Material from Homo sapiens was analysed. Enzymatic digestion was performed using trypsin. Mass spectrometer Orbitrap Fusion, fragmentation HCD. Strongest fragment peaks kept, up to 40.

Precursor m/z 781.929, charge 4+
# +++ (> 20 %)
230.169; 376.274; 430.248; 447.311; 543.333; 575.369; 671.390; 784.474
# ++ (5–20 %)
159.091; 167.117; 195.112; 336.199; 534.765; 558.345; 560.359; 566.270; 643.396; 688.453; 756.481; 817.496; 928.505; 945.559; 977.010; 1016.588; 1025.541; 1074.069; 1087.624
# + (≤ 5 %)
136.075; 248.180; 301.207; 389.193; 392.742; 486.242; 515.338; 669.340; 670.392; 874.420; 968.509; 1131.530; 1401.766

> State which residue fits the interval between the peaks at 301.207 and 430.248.
Observed difference: 129.041. Matching residue: glutamate (E). Residue mass: 129.043.

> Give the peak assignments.
y1 +K[+229.1629] = 376.274; y2 +A = 447.311; y3 +Q = 575.369; y4 +L = 688.453; y5 +E = 817.496; y6 +Q = 945.559; y7 +A = 1016.588; y8 +A = 1087.624; y11 +GAW = 1401.766; y16++ = 977.010; y17++ +P = 1025.541; y18++ +P = 1074.069; b1 +[+229.1629]-A = 301.207; b2 +E = 430.248; b3 +L = 543.333; b4 +Q = 671.390; b5 +L = 784.474; y3-NH3 = 558.345; a3 = 515.338; a4 = 643.396; a5 = 756.481; int(PP-CO) = 167.117; int(PP) = 195.112; int(PPGH) = 389.193; int(PPPGH) = 486.242; imm Y = 136.075; imm W = 159.091; tag ion = 230.169

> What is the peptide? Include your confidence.
- [+229.1629]-AELQLPPPPPPGHYGAWAAQELQAK[+229.1629] [99%]

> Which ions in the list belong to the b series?
b1, b2, b3, b4 and b5.